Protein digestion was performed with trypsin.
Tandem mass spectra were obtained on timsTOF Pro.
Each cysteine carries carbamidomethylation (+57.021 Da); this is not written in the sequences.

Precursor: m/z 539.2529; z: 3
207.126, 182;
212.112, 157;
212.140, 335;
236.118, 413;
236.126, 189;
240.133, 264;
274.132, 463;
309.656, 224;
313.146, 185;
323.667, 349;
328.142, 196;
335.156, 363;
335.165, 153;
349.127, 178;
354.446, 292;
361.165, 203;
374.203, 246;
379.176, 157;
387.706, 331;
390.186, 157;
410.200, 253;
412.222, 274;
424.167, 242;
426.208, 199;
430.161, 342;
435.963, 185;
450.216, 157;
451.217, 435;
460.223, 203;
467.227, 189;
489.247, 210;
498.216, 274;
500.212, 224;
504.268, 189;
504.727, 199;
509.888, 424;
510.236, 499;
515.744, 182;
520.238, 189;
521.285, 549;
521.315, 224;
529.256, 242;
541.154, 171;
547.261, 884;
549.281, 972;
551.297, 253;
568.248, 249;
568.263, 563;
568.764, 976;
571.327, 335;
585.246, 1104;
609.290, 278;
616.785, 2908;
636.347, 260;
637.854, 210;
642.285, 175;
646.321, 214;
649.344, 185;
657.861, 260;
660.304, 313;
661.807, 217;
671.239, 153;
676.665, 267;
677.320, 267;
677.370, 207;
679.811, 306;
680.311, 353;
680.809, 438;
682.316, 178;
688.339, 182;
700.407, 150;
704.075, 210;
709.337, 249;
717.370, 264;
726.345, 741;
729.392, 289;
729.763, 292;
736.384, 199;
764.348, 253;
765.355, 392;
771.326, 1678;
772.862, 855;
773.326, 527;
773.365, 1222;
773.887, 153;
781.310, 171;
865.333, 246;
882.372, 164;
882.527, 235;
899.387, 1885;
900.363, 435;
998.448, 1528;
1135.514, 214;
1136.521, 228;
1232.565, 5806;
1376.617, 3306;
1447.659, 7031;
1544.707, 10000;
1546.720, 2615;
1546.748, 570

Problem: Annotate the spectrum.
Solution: 585.246 -> y4, 771.326 -> y5, 899.387 -> y6, 998.448 -> y7, 1135.514 -> y8, 568.263 -> y8²⁺, 1232.565 -> y9, 616.785 -> y9²⁺, 660.304 -> y10²⁺, 1376.617 -> y11, 1447.659 -> y12, 1544.707 -> y13, 772.862 -> y13²⁺, 240.133 -> b3, 309.656 -> b7²⁺, 717.370 -> b8, 679.811 -> y11-H2O²⁺, 764.348 -> y13-NH3²⁺, 212.140 -> a3, 379.176 -> int(GSPH), 547.261 -> int(PAGSPH), 680.311 -> y11-H2O²⁺ iso1, 680.809 -> y11-H2O²⁺ iso2, 773.365 -> y13²⁺ iso1, 1136.521 -> y8 iso1

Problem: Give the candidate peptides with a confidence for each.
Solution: APAGSPHVQWCYSR
How sure: 99%

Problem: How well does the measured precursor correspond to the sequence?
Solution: Calculated m/z 539.2527 implies an error of +0.4 ppm.

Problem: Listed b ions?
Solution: b3, b7 and b8.